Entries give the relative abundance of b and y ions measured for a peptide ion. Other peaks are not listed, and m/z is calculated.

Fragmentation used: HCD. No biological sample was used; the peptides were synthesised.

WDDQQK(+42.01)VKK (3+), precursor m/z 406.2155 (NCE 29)
147.113   79% y1
275.208   44% y2
374.276   23% y3
400.753   22% y6++
417.140   5% b3
458.267   69% y7++
515.780   100% y8++
535.767   15% b8++
544.382   44% y4
672.440   21% y5
673.258   4% b5
800.499   9% y6
915.526   10% y7

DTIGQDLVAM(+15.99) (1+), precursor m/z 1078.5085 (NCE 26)
166.053   7% y1
217.082   3% b2
237.090   27% y2
330.166   10% b3
336.159   17% y3
387.187   8% b4
449.243   20% y4
515.246   23% b5
564.270   14% y5
630.273   55% b6
743.357   100% b7
749.350   31% y7
842.425   88% b8
862.434   12% y8
913.463   52% b9

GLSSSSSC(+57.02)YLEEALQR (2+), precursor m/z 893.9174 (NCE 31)
171.113   31% b2
175.119   34% y1
258.145   24% b3
303.178   41% y2
345.177   3% b4
416.262   42% y3
432.209   3% b5
487.299   67% y4
519.241   3% b6
616.341   72% y5
745.384   100% y6
808.865   2% y14++
858.468   99% y7
1021.531   100% y8
1181.562   70% y9
1268.594   88% y10
1355.626   71% y11
1442.658   33% y12
1529.690   12% y13
1616.722   9% y14

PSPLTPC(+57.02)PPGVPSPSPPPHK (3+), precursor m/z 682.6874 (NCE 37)
147.113   6% y1
185.092   31% b2
282.145   6% b3
284.172   7% y2
288.169   13% y5++
380.211   26% y7++
381.224   21% y3
395.229   8% b4
423.727   2% y8++
472.253   6% y9++
478.277   52% y4
496.277   16% b5
575.330   100% y5
598.825   2% y12++
647.351   13% y13++
662.362   24% y6
753.360   18% b7
759.415   29% y7
846.447   13% y8
943.500   51% y9
1004.487   11% b10
1099.589   3% y11
1103.555   2% b11
1196.642   8% y12
1293.695   3% y13

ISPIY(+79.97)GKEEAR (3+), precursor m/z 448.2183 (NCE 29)
175.119   3% y1
201.123   15% b2
246.156   13% y2
298.176   1% b3
345.182   1% y6++
375.199   6% y3
466.697   26% y7++
504.241   9% y4
523.239   27% y8++
571.766   100% y9++
615.282   24% y10++
632.336   2% y5
689.358   13% y6
932.387   24% y7
1045.471   7% y8